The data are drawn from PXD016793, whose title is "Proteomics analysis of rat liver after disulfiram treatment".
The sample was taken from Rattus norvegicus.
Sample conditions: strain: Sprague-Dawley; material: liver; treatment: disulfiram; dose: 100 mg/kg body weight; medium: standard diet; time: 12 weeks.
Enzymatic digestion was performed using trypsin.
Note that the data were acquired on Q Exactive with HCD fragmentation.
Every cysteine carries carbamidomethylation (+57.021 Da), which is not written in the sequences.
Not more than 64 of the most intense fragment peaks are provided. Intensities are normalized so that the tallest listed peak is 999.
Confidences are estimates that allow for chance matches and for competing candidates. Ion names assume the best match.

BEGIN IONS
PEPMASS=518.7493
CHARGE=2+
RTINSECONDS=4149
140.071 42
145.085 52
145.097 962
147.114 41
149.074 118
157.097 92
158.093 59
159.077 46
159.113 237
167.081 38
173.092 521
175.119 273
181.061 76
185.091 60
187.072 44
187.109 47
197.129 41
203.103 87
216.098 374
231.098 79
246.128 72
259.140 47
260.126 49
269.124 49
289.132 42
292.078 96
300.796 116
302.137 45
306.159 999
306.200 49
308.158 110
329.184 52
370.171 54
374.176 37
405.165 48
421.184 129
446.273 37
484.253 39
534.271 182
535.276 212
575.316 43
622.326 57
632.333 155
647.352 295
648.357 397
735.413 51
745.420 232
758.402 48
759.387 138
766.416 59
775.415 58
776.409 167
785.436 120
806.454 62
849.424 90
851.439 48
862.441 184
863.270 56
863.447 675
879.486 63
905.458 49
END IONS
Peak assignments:
mz,ion
175.119,y(1)
745.420,y(7)
632.333,y(6)
308.158,y(6)-NH3++
292.078,b(2)
158.093,y(1)-NH3
905.458,y(8)
405.165,b(3)
575.316,y(5)
446.273,y(4)
Sequence: MCLGESLAR, strong, 90%
Modified residues: only the fixed ones; Elemental formula: C41H73N13O14S2; Monoisotopic mass: 1035.4841 Da; Bond coverage: 6 of 8; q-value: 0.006; Organism: Rattus norvegicus